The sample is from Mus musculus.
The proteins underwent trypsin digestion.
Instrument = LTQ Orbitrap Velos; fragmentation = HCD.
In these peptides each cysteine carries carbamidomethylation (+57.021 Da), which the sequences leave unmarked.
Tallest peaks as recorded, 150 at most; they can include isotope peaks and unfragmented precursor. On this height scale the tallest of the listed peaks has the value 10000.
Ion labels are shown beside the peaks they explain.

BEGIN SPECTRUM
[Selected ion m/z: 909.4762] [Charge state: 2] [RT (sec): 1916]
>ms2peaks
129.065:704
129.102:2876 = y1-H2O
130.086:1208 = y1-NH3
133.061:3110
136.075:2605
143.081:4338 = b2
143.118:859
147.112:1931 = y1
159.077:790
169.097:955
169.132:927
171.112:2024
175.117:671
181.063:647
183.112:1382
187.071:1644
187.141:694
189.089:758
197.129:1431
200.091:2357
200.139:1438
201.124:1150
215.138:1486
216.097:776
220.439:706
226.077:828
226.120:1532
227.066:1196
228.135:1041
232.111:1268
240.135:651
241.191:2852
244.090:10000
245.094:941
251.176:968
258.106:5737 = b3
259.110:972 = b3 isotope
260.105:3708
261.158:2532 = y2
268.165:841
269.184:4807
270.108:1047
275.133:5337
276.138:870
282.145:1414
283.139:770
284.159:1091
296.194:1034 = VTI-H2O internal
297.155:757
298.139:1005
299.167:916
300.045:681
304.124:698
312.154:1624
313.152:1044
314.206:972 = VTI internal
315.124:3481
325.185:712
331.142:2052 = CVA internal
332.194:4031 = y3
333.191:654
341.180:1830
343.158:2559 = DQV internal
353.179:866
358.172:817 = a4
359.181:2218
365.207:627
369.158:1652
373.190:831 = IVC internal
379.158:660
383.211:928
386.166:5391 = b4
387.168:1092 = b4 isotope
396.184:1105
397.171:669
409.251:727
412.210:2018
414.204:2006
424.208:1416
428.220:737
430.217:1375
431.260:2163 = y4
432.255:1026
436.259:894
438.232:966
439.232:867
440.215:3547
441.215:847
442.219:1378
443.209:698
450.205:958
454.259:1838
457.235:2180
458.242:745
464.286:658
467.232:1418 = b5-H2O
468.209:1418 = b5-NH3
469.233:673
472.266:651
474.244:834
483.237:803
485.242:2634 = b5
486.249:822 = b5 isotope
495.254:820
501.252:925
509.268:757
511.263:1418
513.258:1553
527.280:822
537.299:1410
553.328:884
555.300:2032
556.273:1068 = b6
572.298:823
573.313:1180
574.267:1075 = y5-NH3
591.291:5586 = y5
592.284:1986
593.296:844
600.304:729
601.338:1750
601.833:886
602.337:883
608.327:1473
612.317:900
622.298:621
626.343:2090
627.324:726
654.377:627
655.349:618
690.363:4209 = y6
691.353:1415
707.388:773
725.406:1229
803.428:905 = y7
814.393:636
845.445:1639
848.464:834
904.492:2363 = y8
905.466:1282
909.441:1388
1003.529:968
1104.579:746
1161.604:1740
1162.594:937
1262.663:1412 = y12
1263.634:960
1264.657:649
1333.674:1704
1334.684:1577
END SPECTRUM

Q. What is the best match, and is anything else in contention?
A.
* AADQVATGTVTIVCVANK - 99%

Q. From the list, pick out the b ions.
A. b2, b3, b4, b5 and b6.

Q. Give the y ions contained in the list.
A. y1, y2, y3, y4, y5, y6, y7, y8 and y12.